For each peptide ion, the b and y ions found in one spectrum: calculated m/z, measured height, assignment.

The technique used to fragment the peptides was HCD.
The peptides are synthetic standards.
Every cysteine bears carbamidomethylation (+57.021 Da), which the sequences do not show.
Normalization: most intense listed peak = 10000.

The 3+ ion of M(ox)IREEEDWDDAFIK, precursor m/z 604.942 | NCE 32
147.113  3899 <y1>
260.197  3301 <y2>
261.127  300 <b2>
273.639  200 <b4^2+>
338.160  700 <b5^2+>
354.682  200 <y6^2+>
402.681  400 <b6^2+>
407.265  2100 <y3>
417.228  400 <b3>
447.721  400 <y7^2+>
460.195  700 <b7^2+>
478.302  3401 <y4>
546.270  800 <b4>
553.235  200 <b8^2+>
569.756  300 <y9^2+>
593.329  4299 <y5>
610.748  200 <b9^2+>
675.313  2900 <b5>
708.356  10000 <y6>
804.356  2100 <b6>
833.391  300 <y13^2+>
894.436  2700 <y7>
919.383  8501 <b7>
1009.463  1600 <y8>
1138.505  200 <y9>

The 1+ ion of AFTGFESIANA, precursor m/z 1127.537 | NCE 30
204.098  3000 <y2>
219.113  4143 <b2>
275.135  5288 <y3>
320.160  3999 <b3>
377.182  8428 <b4>
388.219  1714 <y4>
524.250  10000 <b5>
604.294  857 <y6>
653.293  7285 <b6>
740.325  9712 <b7>
808.384  1000 <y8>
853.409  2571 <b8>
924.446  1000 <b9>

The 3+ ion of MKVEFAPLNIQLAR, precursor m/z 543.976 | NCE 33
175.119  1700 <y1>
244.153  100 <y4^2+>
246.156  1600 <y2>
260.143  800 <b2>
300.695  500 <y5^2+>
353.683  400 <b6^2+>
359.240  4500 <y3>
402.210  1500 <b7^2+>
462.785  2300 <y8^2+>
487.299  10000 <y4>
498.303  300 <y9^2+>
515.773  200 <b9^2+>
572.315  100 <b10^2+>
600.383  5000 <y5>
635.322  800 <b5>
706.359  6001 <b6>
714.426  8501 <y6>
803.412  500 <b7>
827.510  1600 <y7>
916.496  1200 <b8>
924.562  1500 <y8>
1030.539  1500 <b9>
1143.623  200 <b10>

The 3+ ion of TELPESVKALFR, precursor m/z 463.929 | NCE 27
175.119  100 <y1>
231.098  3701 <b2>
317.705  100 <y5^2+>
322.187  100 <y2>
344.182  300 <b3>
410.756  400 <y7^2+>
435.271  200 <y3>
475.277  400 <y8^2+>
506.309  700 <y4>
523.803  10000 <y9^2+>
580.345  7100 <y10^2+>
634.404  600 <y5>
644.867  800 <y11^2+>
733.472  200 <y6>
820.504  600 <y7>
949.547  300 <y8>
1046.599  200 <y9>